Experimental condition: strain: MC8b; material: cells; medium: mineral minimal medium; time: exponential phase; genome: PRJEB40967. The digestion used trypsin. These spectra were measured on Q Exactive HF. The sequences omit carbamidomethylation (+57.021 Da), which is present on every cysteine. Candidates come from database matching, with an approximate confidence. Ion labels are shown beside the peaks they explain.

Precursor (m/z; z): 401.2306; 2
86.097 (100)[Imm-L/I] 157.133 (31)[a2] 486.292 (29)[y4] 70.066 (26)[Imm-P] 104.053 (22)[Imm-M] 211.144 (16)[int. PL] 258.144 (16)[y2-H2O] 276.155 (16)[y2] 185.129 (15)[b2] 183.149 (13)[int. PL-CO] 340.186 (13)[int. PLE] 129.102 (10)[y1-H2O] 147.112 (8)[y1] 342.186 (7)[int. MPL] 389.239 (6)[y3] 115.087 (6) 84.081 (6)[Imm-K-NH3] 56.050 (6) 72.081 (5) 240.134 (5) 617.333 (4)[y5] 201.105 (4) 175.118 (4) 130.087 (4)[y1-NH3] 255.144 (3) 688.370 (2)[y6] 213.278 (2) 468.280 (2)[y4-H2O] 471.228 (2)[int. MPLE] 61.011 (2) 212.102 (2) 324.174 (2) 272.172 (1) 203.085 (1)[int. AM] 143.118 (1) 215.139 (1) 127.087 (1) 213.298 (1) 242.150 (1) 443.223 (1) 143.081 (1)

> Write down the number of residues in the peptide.
The peptide is 7 residues long.

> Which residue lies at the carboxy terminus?
Lysine, i.e. K.

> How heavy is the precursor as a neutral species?
Take the m/z, subtract 1.00728, multiply what remains by 2, and you get 800.447 Da.

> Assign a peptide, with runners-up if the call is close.
#1 LAMPLEK: firm

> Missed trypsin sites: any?
The peptide contains none.